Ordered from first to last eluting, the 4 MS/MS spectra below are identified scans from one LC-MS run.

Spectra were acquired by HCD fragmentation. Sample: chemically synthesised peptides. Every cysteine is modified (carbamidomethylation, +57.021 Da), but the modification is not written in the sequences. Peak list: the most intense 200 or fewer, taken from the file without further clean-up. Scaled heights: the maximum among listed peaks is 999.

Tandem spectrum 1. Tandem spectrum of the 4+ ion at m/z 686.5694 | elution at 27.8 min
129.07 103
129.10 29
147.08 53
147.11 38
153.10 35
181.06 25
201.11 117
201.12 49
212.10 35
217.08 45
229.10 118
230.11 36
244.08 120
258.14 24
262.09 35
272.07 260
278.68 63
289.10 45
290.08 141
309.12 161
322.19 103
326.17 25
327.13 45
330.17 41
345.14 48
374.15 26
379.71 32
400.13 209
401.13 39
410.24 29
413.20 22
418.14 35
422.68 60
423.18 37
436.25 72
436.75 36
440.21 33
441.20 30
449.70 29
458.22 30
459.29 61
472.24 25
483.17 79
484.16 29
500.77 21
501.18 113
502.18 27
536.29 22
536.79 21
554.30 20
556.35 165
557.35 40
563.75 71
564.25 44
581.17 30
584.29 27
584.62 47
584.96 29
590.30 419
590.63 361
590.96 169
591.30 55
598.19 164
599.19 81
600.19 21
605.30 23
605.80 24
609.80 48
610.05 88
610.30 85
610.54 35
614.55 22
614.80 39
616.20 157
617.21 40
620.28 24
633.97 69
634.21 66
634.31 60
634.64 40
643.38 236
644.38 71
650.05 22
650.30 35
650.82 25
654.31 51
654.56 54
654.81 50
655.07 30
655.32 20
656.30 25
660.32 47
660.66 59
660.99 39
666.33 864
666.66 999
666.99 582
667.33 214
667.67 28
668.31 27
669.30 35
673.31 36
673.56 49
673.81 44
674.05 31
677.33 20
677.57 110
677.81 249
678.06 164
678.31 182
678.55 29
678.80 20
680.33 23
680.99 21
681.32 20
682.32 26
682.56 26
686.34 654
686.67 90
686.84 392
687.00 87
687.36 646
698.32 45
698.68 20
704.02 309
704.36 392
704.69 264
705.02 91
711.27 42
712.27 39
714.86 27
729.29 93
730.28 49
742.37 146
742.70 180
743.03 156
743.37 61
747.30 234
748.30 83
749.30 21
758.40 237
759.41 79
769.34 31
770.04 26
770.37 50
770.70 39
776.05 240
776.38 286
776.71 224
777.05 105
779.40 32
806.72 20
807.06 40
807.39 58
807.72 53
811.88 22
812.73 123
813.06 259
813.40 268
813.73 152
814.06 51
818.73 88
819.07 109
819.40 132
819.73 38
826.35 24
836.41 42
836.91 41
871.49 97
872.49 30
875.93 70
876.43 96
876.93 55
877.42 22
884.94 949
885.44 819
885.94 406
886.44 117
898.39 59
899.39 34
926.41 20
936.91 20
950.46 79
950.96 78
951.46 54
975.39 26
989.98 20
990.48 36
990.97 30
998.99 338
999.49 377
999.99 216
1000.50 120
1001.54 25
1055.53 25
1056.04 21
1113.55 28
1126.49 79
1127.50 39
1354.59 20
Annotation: y1 147.11; y4 459.29; y5 556.35; y5^2 278.68; y6 643.38; y6^2 322.19; y7 758.40; y7^2 379.71; y8 871.49; y8^2 436.25; y9^2 500.77; y10^2 536.29; y12^2 650.82; y13^2 714.86; y14^2 779.40; y15^2 836.41; y16^2 884.94; y16^3 590.30; y17^2 950.46; y17^3 633.97; y18^2 998.99; y18^3 666.33; y19^2 1055.53; y19^3 704.02; y20^3 742.37; y21^3 776.05; y22^3 818.73; y23^4 654.31; b2 290.08; b3 418.14; b5 634.21; b6 747.30; b8 975.39; y1-18 129.10; y16-18^2 875.93; y16-17^2 876.43; y18-18^2 989.98; y18-17^2 990.48; b2-18 272.07; b3-18 400.13; b4-18 501.18; b5-18 616.20; b6-18 729.29; b6-17 730.28; b7-18 826.35; a2 262.09; parent-17^4 682.32; internal PM-28 201.11; internal PN 212.10; internal TD 217.08; internal PM 229.10; internal QT 230.11; internal EK 258.14; internal CQ 289.10; internal DLP 326.17; internal QTD-18 327.13; internal TDL 330.17; internal QTD 345.14; internal PPSK 410.24; internal LDSP 413.20; internal QTDL 458.22; b3-18 isotope 401.13; y8^2 isotope 436.75; b4-18 isotope 502.18; y10^2 isotope 536.79; y5 isotope 557.35; y16^3 isotope 590.63; y16^3 2nd isotope 590.96; y16^3 3rd isotope 591.30; b5-18 isotope 617.21; y17^3 isotope 634.31; y17^3 2nd isotope 634.64; y6 isotope 644.38; y18^3 isotope 666.66; y18^3 2nd isotope 666.99; y18^3 3rd isotope 667.33; parent-17^4 isotope 682.56; y19^3 isotope 704.36; y19^3 2nd isotope 704.69; y19^3 3rd isotope 705.02; y20^3 isotope 742.70; y20^3 2nd isotope 743.03; y20^3 3rd isotope 743.37; b6 isotope 748.30; b6 2nd isotope 749.30; y7 isotope 759.41; y21^3 isotope 776.38; y21^3 2nd isotope 776.71; y21^3 3rd isotope 777.05; y22^3 isotope 819.07; y22^3 2nd isotope 819.40; y22^3 3rd isotope 819.73; y15^2 isotope 836.91; y8 isotope 872.49; y16-17^2 isotope 876.93; y16-17^2 2nd isotope 877.42; y16^2 isotope 885.44; y16^2 2nd isotope 885.94; y16^2 3rd isotope 886.44; y17^2 isotope 950.96; y18^2 isotope 999.49; y18^2 2nd isotope 999.99; y18^2 3rd isotope 1000.50; y19^2 isotope 1056.04
Call: ECQTDLPMPNEKNDAELDSPPSKK
Confidence in the match: secure, 99%
Mods: only the fixed ones | Calculated mass: 2742.2477 Da | Residues the ladder does not order: N13-D14, P21-K23

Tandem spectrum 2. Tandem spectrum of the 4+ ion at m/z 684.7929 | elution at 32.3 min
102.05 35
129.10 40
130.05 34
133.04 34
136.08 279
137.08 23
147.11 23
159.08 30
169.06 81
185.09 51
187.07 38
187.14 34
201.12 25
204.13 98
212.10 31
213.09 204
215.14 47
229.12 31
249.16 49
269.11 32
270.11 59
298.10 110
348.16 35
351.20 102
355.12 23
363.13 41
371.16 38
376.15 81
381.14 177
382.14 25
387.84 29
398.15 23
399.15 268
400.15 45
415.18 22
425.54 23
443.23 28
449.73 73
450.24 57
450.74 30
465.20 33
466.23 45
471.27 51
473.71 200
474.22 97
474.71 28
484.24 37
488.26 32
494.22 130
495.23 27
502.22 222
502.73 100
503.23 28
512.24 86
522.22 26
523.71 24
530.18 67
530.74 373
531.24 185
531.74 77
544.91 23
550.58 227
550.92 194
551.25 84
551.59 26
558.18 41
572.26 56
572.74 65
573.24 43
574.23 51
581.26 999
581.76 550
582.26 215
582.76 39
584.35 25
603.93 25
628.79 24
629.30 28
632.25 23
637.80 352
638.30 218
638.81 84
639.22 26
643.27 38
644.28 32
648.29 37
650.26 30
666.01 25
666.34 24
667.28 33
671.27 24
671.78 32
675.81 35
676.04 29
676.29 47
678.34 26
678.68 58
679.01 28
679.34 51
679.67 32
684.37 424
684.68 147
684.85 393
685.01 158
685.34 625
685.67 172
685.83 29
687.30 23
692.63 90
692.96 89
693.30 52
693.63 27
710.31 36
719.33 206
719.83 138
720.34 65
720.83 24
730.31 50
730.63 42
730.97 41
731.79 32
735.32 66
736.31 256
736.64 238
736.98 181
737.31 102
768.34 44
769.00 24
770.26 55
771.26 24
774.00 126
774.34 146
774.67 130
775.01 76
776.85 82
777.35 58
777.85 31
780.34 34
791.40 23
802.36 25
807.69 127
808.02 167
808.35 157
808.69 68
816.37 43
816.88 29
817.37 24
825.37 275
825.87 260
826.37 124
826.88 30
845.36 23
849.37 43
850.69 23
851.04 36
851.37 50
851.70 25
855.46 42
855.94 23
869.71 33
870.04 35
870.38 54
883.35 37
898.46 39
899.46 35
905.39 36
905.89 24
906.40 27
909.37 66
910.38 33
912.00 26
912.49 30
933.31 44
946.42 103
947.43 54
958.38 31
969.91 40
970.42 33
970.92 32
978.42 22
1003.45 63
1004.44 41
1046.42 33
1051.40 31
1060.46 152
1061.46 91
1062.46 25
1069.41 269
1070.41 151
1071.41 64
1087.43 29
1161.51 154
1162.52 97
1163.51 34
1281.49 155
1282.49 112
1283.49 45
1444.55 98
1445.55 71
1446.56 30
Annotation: y1 147.11; y2 204.13; y3 351.20; y4 488.26; y5 648.29; y6 735.32; y7 849.37; y8 946.42; y8^2 473.71; y9 1003.45; y9^2 502.22; y10 1060.46; y10^2 530.74; y11 1161.51; y11^2 581.26; y11^3 387.84; y12^2 637.80; y12^3 425.54; y13^2 719.33; y14^2 776.85; y15^2 825.37; y15^3 550.58; y16^2 905.39; y16^3 603.93; y17^2 969.91; y18^3 692.63; y19^3 736.31; y20^3 774.00; y21^3 807.69; y22^3 850.69; y23^3 869.71; b2 187.07; b11^2 650.26; b12^2 731.79; y1-18 129.10; y8-17^2 465.20; y10-17^2 522.22; y11-17^2 572.74; y12-18^2 628.79; y14-17^2 768.34; y15-18^2 816.37; b2-18 169.06; b3-18 298.10; b4-18 399.15; b5-18 512.24; b6-18 643.27; b7-18 780.34; b8-18 909.37; b9-18 1069.41; b11-18 1281.49; b12-18 1444.55; a1 102.05; a2 159.08; internal PD-28 185.09; internal TL-28 187.14; internal PN 212.10; internal PD 213.09; internal TL 215.14; internal MH 269.11; internal PDY 376.15; internal MHE 398.15; internal MHEC 558.18; imm(C(cam)) 133.04; imm(Y) 136.08; imm(Y) isotope 137.08; b4-18 isotope 400.15; y8^2 isotope 474.22; y8^2 2nd isotope 474.71; y9^2 isotope 502.73; y9^2 2nd isotope 503.23; y10^2 isotope 531.24; y10^2 2nd isotope 531.74; y15^3 isotope 550.92; y15^3 2nd isotope 551.25; y15^3 3rd isotope 551.59; y11-17^2 isotope 573.24; y11^2 isotope 581.76; y11^2 2nd isotope 582.26; y11^2 3rd isotope 582.76; y12-18^2 isotope 629.30; y12^2 isotope 638.30; y12^2 2nd isotope 638.81; b6-18 isotope 644.28; y18^3 isotope 692.96; y18^3 2nd isotope 693.30; y18^3 3rd isotope 693.63; y13^2 isotope 719.83; y13^2 2nd isotope 720.34; y19^3 isotope 736.64; y19^3 2nd isotope 736.98; y19^3 3rd isotope 737.31; y20^3 isotope 774.34; y20^3 2nd isotope 774.67; y20^3 3rd isotope 775.01; y14^2 isotope 777.35; y14^2 2nd isotope 777.85; y21^3 isotope 808.02; y21^3 2nd isotope 808.35; y21^3 3rd isotope 808.69; y15^2 isotope 825.87; y15^2 2nd isotope 826.37; y15^2 3rd isotope 826.88; y23^3 isotope 870.04; y23^3 2nd isotope 870.38; y16^2 isotope 905.89; b8-18 isotope 910.38; y17^2 isotope 970.42; y17^2 2nd isotope 970.92; y10 isotope 1061.46; y10 2nd isotope 1062.46; b9-18 isotope 1070.41; b9-18 2nd isotope 1071.41; y11 isotope 1162.52; b11-18 isotope 1282.49; b11-18 2nd isotope 1283.49; b12-18 isotope 1445.55; b12-18 2nd isotope 1446.56
Call: EGETLMHECPDYITGGPNSCHFGK
Confidence in the match: secure, 99%
Mods: only the fixed ones | Calculated mass: 2735.1414 Da | Residues the ladder does not order: none

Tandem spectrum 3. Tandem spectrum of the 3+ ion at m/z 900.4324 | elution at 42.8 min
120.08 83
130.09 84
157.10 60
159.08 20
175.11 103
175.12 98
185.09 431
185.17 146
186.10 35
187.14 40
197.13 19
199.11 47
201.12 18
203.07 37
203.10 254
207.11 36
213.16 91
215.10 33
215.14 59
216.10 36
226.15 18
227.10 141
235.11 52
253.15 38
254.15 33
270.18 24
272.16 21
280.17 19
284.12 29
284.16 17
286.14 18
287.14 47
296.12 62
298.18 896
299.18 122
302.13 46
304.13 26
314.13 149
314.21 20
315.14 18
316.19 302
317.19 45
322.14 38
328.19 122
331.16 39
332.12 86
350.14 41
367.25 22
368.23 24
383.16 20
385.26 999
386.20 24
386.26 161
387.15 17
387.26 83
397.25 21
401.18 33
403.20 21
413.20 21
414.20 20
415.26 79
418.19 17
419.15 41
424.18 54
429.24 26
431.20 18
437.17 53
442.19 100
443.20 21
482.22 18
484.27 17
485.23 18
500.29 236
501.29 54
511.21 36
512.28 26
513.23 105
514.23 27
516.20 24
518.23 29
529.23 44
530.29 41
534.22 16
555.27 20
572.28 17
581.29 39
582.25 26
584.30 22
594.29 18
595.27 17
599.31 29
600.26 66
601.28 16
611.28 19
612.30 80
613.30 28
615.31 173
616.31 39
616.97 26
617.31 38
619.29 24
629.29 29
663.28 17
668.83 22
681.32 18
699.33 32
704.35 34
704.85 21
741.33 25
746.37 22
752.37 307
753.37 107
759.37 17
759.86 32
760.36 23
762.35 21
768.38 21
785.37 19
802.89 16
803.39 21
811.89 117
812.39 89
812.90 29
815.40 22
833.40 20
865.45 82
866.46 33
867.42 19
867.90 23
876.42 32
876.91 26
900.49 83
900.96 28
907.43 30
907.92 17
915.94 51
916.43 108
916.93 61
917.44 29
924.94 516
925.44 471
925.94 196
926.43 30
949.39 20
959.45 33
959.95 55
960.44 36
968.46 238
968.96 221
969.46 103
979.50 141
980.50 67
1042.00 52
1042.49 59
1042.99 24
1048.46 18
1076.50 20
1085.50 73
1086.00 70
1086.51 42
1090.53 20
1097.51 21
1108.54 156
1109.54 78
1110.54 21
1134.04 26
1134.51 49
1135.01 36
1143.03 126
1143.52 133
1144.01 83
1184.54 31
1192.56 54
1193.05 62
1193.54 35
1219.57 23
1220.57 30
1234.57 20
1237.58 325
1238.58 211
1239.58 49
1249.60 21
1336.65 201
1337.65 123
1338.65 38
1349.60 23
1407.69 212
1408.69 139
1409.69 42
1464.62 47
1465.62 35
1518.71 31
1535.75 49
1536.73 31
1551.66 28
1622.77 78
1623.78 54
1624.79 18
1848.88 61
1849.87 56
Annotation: y1 175.12; y3 385.26; y4 500.29; y5 615.31; y6 752.37; y7 865.45; y8 979.50; y9 1108.54; y10 1237.58; y10^2 619.29; y11 1336.65; y11^2 668.83; y12 1407.69; y12^2 704.35; y13 1535.75; y13^2 768.38; y14 1622.77; y14^2 811.89; y15^2 876.42; y16 1848.88; y16^2 924.94; y17^2 968.46; y18^2 1042.00; y19^2 1085.50; y20^2 1143.03; y21^2 1192.56; b2 203.10; b3 316.19; y3-18 367.25; y9-18 1090.53; y10-18 1219.57; y13-17 1518.71; y13-18^2 759.37; y13-17^2 759.86; y14-18^2 802.89; y14-17^2 803.39; y15-17^2 867.90; y16-18^2 915.94; y16-17^2 916.43; y17-18^2 959.45; y17-17^2 959.95; y19-18^2 1076.50; y20-17^2 1134.51; b2-18 185.09; b3-18 298.18; b4-18 397.25; b7-18 746.37; b8-18 833.40; a2 175.11; internal LV-28 185.17; internal TL-28 187.14; internal TL-18 197.13; internal PE-28 199.11; internal SF-28 207.11; internal LV 213.16; internal VD 215.10; internal TL 215.14; internal SQ 216.10; internal PE 227.10; internal SF 235.11; internal VDS-18 284.12; internal SQA 287.14; internal SPE-18 296.12; internal VDS 302.13; internal SFS-18 304.13; internal SPE 314.13; internal TLV 314.21; internal SFS 322.14; internal LVD 328.19; internal DSF-18 332.12; internal DSF 350.14; internal SQAV 386.20; internal TLVD 429.24; internal DSFS 437.17; internal PESQ 442.19; internal PESQA 513.23; internal PESQAV 612.30; imm(F) 120.08; b2-18 isotope 186.10; b3-18 isotope 299.18; internal SPE isotope 315.14; b3 isotope 317.19; y3 isotope 386.26; y3 2nd isotope 387.26; internal PESQ isotope 443.20; y4 isotope 501.29; internal PESQA isotope 514.23; internal PESQAV isotope 613.30; y5 isotope 616.31; y12^2 isotope 704.85; y6 isotope 753.37; y13-17^2 isotope 760.36; y14^2 isotope 812.39; y14^2 2nd isotope 812.90; y7 isotope 866.46; y15^2 isotope 876.91; y16-17^2 isotope 916.93; y16-17^2 2nd isotope 917.44; y16^2 isotope 925.44; y16^2 2nd isotope 925.94; y17-17^2 isotope 960.44; y17^2 isotope 968.96; y17^2 2nd isotope 969.46; y8 isotope 980.50; y18^2 isotope 1042.49; y18^2 2nd isotope 1042.99; y19^2 isotope 1086.00; y19^2 2nd isotope 1086.51; y9 isotope 1109.54; y9 2nd isotope 1110.54; y20-17^2 isotope 1135.01; y20^2 isotope 1143.52; y20^2 2nd isotope 1144.01; y10-18 isotope 1220.57; y10 isotope 1238.58; y10 2nd isotope 1239.58; y11 isotope 1337.65; y11 2nd isotope 1338.65; y12 isotope 1408.69; y12 2nd isotope 1409.69; y14 isotope 1623.78; y14 2nd isotope 1624.79; y16 isotope 1849.87
Call: TTLVDSFSPESQAVEENIHDDPIR
Confidence in the match: secure, 99%
Mods: none | Calculated mass: 2698.2722 Da | Residues the ladder does not order: P22-I23

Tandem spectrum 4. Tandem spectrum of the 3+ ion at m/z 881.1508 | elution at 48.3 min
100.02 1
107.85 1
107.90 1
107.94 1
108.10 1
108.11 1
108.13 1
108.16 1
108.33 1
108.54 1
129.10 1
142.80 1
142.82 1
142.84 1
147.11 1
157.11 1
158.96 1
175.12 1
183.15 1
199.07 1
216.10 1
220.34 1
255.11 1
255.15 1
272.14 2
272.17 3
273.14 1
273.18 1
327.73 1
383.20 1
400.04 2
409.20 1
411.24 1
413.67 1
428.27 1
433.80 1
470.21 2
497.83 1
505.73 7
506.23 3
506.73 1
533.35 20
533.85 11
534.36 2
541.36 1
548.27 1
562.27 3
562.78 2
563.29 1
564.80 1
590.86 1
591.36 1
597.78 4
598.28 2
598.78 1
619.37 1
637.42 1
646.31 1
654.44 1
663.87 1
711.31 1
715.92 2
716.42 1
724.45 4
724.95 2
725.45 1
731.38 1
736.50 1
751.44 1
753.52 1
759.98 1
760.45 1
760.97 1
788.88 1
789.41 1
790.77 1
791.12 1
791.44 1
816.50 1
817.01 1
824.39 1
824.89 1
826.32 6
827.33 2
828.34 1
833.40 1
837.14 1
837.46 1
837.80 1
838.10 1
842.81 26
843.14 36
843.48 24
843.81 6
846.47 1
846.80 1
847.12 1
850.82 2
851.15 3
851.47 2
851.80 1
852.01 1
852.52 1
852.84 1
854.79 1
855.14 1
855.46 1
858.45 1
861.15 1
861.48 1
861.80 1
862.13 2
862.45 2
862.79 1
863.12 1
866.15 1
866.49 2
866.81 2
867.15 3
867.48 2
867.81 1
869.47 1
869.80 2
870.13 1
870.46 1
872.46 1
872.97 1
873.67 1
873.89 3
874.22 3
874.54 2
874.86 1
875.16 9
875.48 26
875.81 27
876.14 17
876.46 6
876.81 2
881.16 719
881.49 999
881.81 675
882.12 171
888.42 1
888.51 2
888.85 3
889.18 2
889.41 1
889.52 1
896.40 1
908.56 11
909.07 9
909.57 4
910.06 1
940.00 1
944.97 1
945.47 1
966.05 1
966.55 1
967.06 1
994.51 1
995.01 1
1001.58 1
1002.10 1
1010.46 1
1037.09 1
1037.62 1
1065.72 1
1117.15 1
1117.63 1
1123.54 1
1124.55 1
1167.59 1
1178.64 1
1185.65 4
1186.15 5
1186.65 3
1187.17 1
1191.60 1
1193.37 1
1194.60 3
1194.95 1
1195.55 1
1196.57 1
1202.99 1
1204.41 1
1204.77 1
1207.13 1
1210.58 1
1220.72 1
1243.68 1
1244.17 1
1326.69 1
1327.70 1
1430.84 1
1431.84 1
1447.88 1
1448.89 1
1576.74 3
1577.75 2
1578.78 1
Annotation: y1 175.12; y2 272.17; y3 428.27; y4 541.36; y5 654.44; y5^2 327.73; y6 753.52; y7^2 433.80; y8^2 497.83; y9^2 533.35; y10^2 590.86; y11^2 619.37; y13 1447.88; y13^2 724.45; y15^2 816.50; y16^2 852.01; y17^2 908.56; y19^2 1001.58; y21^2 1117.15; y22^3 790.77; y23^3 842.81; b2 272.14; b3 409.20; b6 711.31; b7 826.32; b7^2 413.67; b8^2 470.21; b9 1010.46; b9^2 505.73; b10 1123.54; b10^2 562.27; b11^2 597.78; b12^2 646.31; b14^2 731.38; b15 1576.74; b15^2 788.88; b16^2 824.39; b17^2 888.42; b18^2 944.97; b19^2 994.51; b22^2 1185.65; y1-18 157.11; y2-17 255.15; y3-17 411.24; y5-17 637.42; y6-17 736.50; y11-17 1220.72; y13-17 1430.84; y13-17^2 715.92; y14-17^2 751.44; b2-17 255.11; parent-18^3 875.16; parent-17^3 875.48; internal PLGD 383.20; b2 isotope 273.14; y2 isotope 273.18; b9^2 isotope 506.23; b9^2 2nd isotope 506.73; y9^2 isotope 533.85; y13-17^2 isotope 716.42; y13^2 isotope 724.95; y13^2 2nd isotope 725.45; y15^2 isotope 817.01; b16^2 isotope 824.89; b7 isotope 827.33; b7 2nd isotope 828.34; y23^3 isotope 843.14; y23^3 2nd isotope 843.48; y23^3 3rd isotope 843.81; parent-17^3 isotope 875.81; parent-17^3 2nd isotope 876.14; y17^2 isotope 909.07; y17^2 2nd isotope 909.57; b18^2 isotope 945.47; b19^2 isotope 995.01; b10 isotope 1124.55; b22^2 isotope 1186.15; b22^2 2nd isotope 1186.65; y13-17 isotope 1431.84; y13 isotope 1448.89; b15 isotope 1577.75
Call: DRHCAADLALAPLGDAQLVLLRPR
Confidence in the match: secure, 99%
Mods: only the fixed ones | Calculated mass: 2640.4282 Da | Residues the ladder does not order: C4-A5